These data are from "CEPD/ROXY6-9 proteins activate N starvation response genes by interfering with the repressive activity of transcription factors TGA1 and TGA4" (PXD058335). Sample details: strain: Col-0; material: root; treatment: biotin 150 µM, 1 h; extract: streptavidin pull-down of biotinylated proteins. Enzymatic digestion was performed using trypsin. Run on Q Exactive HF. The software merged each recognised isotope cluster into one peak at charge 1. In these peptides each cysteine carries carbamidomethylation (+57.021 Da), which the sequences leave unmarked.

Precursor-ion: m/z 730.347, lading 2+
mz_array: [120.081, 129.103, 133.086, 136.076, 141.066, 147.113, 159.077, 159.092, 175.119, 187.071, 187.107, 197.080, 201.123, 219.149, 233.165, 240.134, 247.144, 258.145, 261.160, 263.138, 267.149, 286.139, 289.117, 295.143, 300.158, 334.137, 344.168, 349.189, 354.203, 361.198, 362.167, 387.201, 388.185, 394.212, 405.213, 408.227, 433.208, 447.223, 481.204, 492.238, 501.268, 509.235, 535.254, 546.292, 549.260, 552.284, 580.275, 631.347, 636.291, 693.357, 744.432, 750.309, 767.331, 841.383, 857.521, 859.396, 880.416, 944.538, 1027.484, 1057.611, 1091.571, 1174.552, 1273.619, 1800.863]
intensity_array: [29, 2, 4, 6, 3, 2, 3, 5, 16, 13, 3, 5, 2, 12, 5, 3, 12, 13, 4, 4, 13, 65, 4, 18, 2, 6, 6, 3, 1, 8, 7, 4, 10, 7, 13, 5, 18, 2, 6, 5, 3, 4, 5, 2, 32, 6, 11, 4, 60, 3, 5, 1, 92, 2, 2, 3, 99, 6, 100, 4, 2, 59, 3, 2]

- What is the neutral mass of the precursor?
  Computed: 1458.679 Da. Method: (m/z − 1.00728) × 2.

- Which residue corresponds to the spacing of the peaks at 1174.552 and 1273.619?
  The spacing of 99.067 matches valine (V), whose residue mass is 99.068.

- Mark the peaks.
    120.081 Imm-F
  159.077 a2
  159.092 Imm-W
  175.119 y1
  187.071 b2
  219.149 int(VF-CO)
  233.165 int(FL-CO)
  247.144 int(VF)
  258.145 a3
  261.160 int(FL)
  267.149 int(FF-CO)
  286.139 b3
  295.143 int(FF)
  344.168 y2-NH3
  361.198 y2
  362.167 int(DVF)
  394.212 int(VFF)
  405.213 a4
  408.227 int(FFL)
  433.208 b4
  492.238 y3
  509.235 int(DVFF)
  549.260 y4
  552.284 a5
  580.275 b5
  636.291 y5
  693.357 b6
  750.309 y6-NH3
  767.331 y6
  880.416 y7
  1027.484 y8
  1174.552 y9
  1273.619 y10

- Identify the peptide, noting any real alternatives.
  ADVFFLMSGMWR
Probability: 99%

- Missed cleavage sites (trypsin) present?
  None.